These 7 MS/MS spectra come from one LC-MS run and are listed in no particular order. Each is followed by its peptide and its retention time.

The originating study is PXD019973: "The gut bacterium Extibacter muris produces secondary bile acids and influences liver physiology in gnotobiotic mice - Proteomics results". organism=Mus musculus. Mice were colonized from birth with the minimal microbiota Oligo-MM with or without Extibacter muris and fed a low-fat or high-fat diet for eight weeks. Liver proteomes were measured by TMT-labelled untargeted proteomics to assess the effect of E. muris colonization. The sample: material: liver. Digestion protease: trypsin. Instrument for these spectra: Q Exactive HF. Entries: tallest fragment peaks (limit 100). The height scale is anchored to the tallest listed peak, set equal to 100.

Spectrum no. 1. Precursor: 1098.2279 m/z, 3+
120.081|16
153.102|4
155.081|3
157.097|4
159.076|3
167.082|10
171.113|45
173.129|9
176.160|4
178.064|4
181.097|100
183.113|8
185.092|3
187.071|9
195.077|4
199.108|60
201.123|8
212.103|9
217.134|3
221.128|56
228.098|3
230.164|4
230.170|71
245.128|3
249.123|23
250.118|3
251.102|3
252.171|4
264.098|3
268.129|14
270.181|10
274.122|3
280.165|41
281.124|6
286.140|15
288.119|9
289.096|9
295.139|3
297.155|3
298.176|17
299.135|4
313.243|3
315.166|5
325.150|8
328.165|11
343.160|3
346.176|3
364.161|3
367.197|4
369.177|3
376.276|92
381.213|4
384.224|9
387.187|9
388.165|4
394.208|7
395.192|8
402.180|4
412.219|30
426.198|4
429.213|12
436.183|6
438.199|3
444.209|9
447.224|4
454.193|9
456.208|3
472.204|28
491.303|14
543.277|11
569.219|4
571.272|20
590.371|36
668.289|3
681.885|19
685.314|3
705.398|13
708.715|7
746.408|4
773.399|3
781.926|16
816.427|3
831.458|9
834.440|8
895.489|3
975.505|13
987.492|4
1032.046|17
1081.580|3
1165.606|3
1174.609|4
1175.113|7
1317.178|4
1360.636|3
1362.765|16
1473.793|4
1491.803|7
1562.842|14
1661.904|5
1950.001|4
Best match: TFPTVNPSTGEVIC[Carbamidomethyl]QVAEGNK[TMT6plex]EDVDK[TMT6plex]
Confidence: firm, 99%
What each peak is: y1 at 376.276, y2 at 491.303, y3 at 590.371, y4 at 705.398, y5 at 834.440, y8 at 1362.765, y8(2+) at 681.885, y9 at 1491.803, y9(2+) at 746.408, y10 at 1562.842, y10(2+) at 781.926, y11 at 1661.904, y11(2+) at 831.458, y12(2+) at 895.489, y13 at 1950.001, y13(2+) at 975.505, y14(2+) at 1032.046, y15(2+) at 1081.580, y17(2+) at 1174.609, y20(2+) at 1317.178, b2 at 249.123, b3 at 346.176, b4 at 447.224, y5-H2O at 816.427, y9-H2O at 1473.793, y17-H2O(2+) at 1165.606, b3-H2O at 328.165, b4-H2O at 429.213, a2 at 221.128, int. PST-H2O at 268.129, int. PTV-H2O at 280.165, int. NPS-H2O at 281.124, int. PST at 286.140, int. TGE at 288.119, int. TVN-H2O at 297.155, int. PTV at 298.176, int. NPS at 299.135, int. TVN at 315.166, int. PSTG at 343.160, int. TGEV at 387.187, int. C[Carbamidomethyl]QV at 388.165, int. IC[Carbamidomethyl]Q at 402.180, int. PTVN at 412.219, int. PSTGE at 472.204, int. PSTGEV at 571.272, Imm-F at 120.081, tag ion at 230.170, y17(2+)+i at 1175.113
RT (min): 78.8

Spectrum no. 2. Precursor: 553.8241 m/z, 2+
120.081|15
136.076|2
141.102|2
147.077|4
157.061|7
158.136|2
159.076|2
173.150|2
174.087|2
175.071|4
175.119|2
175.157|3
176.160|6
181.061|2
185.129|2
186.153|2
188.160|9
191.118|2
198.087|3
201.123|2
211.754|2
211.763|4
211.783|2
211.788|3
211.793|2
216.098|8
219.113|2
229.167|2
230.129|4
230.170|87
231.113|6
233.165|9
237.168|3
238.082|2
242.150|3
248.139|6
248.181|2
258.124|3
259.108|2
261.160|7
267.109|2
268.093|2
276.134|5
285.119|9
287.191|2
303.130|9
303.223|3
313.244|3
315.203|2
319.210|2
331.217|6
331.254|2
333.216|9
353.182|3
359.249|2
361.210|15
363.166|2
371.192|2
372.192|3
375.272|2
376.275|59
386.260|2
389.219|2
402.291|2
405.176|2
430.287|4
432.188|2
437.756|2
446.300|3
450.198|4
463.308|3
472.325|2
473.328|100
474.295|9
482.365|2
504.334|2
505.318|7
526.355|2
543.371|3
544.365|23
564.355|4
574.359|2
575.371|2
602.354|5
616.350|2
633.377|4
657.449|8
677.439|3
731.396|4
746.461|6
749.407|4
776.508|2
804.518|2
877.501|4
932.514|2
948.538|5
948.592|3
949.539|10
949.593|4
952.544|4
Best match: SSQFLAPK[TMT6plex]
Confidence: firm, 99%
What each peak is: y1 at 376.275, y2 at 473.328, y3 at 544.365, y4 at 657.449, y5 at 804.518, b2 at 175.071, b3 at 303.130, b4 at 450.198, y1-NH3 at 359.249, y3-H2O at 526.355, b2-H2O at 157.061, b3-H2O at 285.119, b4-H2O at 432.188, a2 at 147.077, int. SQF at 363.166, int. QFL at 389.219, Imm-F at 120.081, tag ion at 230.170
RT (min): 45.5

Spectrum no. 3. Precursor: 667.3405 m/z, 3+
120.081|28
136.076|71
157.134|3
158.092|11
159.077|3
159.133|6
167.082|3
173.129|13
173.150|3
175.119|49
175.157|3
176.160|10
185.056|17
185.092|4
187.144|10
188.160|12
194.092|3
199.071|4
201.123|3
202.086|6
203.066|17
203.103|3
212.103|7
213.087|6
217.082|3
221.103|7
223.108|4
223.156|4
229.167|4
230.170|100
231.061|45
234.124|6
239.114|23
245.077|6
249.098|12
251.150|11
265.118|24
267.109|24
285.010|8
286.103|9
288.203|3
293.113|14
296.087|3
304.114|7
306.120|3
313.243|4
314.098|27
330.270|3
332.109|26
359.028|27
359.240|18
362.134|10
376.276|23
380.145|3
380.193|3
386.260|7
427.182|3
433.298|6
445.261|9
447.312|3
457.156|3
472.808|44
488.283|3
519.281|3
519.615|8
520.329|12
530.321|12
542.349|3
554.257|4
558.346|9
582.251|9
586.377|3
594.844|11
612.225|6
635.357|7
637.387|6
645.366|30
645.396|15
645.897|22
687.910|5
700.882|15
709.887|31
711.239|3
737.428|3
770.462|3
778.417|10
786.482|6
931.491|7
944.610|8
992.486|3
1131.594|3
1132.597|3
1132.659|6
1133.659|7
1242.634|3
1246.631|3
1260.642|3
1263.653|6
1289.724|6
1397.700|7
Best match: DDTLHETEDVK[TMT6plex]EAIR
Confidence: firm, 99%
What each peak is: y1 at 175.119, y2 at 288.203, y3 at 359.240, y4 at 488.283, y6 at 944.610, y6(2+) at 472.808, y7(2+) at 530.321, y8(2+) at 594.844, y9 at 1289.724, y9(2+) at 645.366, y10(2+) at 709.887, y11(2+) at 778.417, b2 at 231.061, b3 at 332.109, b5 at 582.251, y1-NH3 at 158.092, y10-H2O(2+) at 700.882, b3-H2O at 314.098, b4-H2O at 427.182, a2 at 203.066, a3 at 304.114, a5 at 554.257, int. LHE at 380.193, int. K[TMT6plex]EA at 558.346, int. VK[TMT6plex]E at 586.377, tag ion at 230.170
RT (min): 55.3

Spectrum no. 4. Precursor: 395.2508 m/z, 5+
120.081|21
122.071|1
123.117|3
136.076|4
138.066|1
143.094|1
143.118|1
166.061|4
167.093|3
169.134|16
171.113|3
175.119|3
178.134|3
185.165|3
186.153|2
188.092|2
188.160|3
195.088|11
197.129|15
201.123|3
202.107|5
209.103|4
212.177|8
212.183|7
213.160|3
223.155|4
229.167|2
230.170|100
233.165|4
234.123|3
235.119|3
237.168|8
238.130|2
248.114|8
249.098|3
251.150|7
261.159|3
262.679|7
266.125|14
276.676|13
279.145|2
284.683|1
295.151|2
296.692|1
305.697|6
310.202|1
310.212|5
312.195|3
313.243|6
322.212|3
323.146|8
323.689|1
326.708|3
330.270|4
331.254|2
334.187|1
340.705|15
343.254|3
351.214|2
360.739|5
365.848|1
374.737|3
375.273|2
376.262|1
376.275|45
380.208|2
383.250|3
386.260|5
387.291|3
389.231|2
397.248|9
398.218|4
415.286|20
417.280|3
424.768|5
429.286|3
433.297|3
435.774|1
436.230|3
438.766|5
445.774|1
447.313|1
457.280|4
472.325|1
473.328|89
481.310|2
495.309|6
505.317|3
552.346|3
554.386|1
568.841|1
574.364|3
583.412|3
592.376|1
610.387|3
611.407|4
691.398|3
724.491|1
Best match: IGAHGK[TMT6plex]PVIFLHPK[TMT6plex]
Confidence: firm, 99%
What each peak is: y1 at 376.275, y2 at 473.328, y2(2+) at 237.168, y3 at 610.387, y3(2+) at 305.697, y5(2+) at 435.774, b2 at 171.113, b5 at 436.230, b6(2+) at 397.248, b7(2+) at 445.774, b8(2+) at 495.309, y3-H2O at 592.376, a2 at 143.118, int. GAH at 266.125, int. PVI at 310.212, int. GAHG at 323.146, int. FLH at 398.218, int. PVIF at 457.280, int. HGK[TMT6plex] at 552.346, int. K[TMT6plex]PV at 554.386, int. GK[TMT6plex]PV at 611.407, Imm-F at 120.081, tag ion at 230.170
RT (min): 48.7

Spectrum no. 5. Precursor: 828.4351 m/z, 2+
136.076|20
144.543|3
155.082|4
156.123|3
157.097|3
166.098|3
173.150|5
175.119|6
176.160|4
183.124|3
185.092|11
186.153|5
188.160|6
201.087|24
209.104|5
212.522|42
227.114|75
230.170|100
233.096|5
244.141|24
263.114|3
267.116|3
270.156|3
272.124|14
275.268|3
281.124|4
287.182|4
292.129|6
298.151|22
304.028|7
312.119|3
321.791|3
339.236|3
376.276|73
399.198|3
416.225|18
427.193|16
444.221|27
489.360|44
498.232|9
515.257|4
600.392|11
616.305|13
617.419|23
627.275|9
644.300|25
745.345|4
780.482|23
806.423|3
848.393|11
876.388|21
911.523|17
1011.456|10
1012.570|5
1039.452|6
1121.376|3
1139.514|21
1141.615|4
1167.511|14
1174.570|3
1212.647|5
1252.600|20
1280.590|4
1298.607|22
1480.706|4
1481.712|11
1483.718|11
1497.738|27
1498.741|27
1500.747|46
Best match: SRAEAETMYQIK[TMT6plex]
Confidence: firm, 99%
What each peak is: y1 at 376.276, y2 at 489.360, y3 at 617.419, y4 at 780.482, y5 at 911.523, y6 at 1012.570, y7 at 1141.615, y8 at 1212.647, b2 at 244.141, b4 at 444.221, b5 at 515.257, b6 at 644.300, b7 at 745.345, b8 at 876.388, b9 at 1039.452, b10 at 1167.511, b11 at 1280.590, y3-NH3 at 600.392, b2-NH3 at 227.114, b3-NH3 at 298.151, b4-NH3 at 427.193, b5-NH3 at 498.232, b6-NH3 at 627.275, a3 at 287.182, a4 at 416.225, a6 at 616.305, a8 at 848.393, a9 at 1011.456, a10 at 1139.514, a11 at 1252.600, int. AE at 201.087, int. TM at 233.096, int. AEA at 272.124, int. YQ at 292.129, Imm-Y at 136.076, tag ion at 230.170
RT (min): 43.3

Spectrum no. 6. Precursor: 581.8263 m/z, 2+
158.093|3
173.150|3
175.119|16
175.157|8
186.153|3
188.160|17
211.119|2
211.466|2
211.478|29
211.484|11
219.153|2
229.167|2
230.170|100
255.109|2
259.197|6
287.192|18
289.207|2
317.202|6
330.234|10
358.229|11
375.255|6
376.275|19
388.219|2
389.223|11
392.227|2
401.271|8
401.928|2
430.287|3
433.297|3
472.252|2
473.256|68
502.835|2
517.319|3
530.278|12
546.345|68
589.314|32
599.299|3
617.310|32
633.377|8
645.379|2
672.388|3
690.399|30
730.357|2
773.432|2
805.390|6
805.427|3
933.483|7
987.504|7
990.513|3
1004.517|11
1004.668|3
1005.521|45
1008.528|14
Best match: [TMT6plex]-GADGSP[Oxidation]GK[TMT6plex]
Confidence: good, 90%
What each peak is: y1 at 376.275, y2 at 433.297, y3 at 546.345, y4 at 633.377, y5 at 690.399, y6 at 805.427, b1 at 287.192, b2 at 358.229, b3 at 473.256, b4 at 530.278, b5 at 617.310, b6 at 730.357, y5-H2O at 672.388, b5-H2O at 599.299, a1 at 259.197, a2 at 330.234, a5 at 589.314, tag ion at 230.170
RT (min): 21.0

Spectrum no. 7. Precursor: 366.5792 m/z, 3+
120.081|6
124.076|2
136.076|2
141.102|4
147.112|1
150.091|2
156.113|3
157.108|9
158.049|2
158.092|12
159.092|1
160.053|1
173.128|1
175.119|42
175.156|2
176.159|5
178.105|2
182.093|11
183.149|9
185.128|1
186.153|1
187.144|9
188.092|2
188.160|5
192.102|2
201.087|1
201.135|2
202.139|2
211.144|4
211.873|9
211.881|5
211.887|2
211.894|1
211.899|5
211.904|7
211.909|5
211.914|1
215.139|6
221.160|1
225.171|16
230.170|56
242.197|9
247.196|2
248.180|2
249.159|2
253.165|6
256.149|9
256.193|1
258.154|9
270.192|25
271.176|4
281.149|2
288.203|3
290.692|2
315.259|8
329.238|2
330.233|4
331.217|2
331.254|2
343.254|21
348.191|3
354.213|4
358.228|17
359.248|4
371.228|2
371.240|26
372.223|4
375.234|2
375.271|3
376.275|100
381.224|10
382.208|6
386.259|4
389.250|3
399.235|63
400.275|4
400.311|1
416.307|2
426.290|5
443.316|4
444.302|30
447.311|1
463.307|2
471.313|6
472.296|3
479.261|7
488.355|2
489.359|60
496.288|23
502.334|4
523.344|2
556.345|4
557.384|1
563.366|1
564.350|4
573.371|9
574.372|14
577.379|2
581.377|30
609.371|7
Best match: RLEPIIK[TMT6plex]
Confidence: firm, 99%
What each peak is: y1 at 376.275, y2 at 489.359, y6(2+) at 471.313, b2 at 270.192, b3 at 399.235, b4 at 496.288, b5 at 609.371, y1-NH3 at 359.248, b2-NH3 at 253.165, b3-H2O at 381.224, b3-NH3 at 382.208, b4-NH3 at 479.261, a2 at 242.197, a3 at 371.240, a5 at 581.377, int. PI-CO at 183.149, int. PI at 211.144, tag ion at 230.170
RT (min): 40.7